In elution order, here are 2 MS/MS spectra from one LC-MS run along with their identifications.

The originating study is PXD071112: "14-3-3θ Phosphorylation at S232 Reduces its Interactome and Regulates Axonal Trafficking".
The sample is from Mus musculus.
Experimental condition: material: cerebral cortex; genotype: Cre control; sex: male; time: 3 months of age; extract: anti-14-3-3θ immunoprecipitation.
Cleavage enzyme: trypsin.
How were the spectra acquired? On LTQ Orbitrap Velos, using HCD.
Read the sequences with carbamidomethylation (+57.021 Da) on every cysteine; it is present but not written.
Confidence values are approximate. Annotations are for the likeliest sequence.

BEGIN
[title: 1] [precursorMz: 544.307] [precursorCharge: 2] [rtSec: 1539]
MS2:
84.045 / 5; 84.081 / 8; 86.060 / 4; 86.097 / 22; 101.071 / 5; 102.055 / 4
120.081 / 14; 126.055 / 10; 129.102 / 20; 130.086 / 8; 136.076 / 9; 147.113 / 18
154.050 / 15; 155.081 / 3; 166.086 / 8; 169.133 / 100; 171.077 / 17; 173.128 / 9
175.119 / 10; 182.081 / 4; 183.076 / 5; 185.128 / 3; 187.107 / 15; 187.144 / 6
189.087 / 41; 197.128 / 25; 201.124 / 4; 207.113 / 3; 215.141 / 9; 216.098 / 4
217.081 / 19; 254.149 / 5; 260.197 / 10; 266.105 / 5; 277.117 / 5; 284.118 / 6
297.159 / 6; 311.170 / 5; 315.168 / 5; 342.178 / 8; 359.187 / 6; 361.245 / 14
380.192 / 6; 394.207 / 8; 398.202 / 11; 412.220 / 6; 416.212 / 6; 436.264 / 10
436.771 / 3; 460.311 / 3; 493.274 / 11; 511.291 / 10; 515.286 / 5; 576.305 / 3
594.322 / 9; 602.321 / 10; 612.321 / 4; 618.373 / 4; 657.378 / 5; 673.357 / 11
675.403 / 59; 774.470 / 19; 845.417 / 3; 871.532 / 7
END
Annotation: 147.11 is y1, 260.20 is y2, 361.25 is y3, 460.31 is y4, 618.37 is y6, 675.40 is y7, 774.47 is y8, 871.53 is y9, 436.26 is y9^2+, 217.08 is b2, 129.10 is y1-H2O, 130.09 is y1-NH3, 189.09 is a2, 216.10 is internal GGT, 254.15 is internal PVG, 311.17 is internal PVGG, 315.17 is internal VGGT, 412.22 is internal PVGGT, 84.05 is immonium E-H2O, 84.08 is immonium K-NH3, 86.10 is immonium L/I, 102.06 is immonium E
Proposed peptides:
  SEPVGGTVTIK (very likely)
Bonds covered: 8 of 10; Observed mass: 1086.599 Da; Order not fixed by the main ion series: S1-E2, G6-T7

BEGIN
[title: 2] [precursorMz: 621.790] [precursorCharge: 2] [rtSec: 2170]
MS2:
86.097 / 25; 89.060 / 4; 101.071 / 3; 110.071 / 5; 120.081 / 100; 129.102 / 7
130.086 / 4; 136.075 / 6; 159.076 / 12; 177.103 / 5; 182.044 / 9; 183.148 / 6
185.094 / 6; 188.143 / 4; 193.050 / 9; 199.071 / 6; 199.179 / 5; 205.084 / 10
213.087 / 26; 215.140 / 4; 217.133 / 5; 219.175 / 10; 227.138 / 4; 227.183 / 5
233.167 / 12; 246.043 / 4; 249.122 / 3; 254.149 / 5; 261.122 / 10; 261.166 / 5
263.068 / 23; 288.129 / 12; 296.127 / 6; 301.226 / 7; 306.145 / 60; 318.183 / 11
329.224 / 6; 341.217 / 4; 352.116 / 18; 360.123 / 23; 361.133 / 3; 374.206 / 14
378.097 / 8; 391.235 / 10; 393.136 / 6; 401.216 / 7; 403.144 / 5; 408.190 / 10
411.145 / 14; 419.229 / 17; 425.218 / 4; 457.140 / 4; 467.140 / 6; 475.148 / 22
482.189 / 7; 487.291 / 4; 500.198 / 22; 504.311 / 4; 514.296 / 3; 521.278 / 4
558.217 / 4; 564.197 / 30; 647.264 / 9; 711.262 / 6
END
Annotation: 205.08 is y2, 352.12 is y3, 467.14 is y4, 564.20 is y5, 711.26 is y6, 159.08 is b2, 306.15 is b3, 419.23 is b4, 403.14 is y4-CH4SO, 500.20 is y5-CH4SO, 647.26 is y6-CH4SO, 288.13 is b3-H2O, 401.22 is b4-H2O, 514.30 is b5-H2O, 391.24 is a4, 185.09 is internal PD-CO, 213.09 is internal PD, 263.07 is internal DM[Oxidation], 360.12 is internal PDM[Oxidation], 378.10 is internal DM[Oxidation]D, 475.15 is internal PDM[Oxidation]D, 86.10 is immonium L/I, 120.08 is immonium F
Proposed peptides:
  TGFLLFPDM[Oxidation]DA (near certain)
Bonds covered: 8 of 10; Observed mass: 1241.565 Da; Order not fixed by the main ion series: T1-G2, D10-A11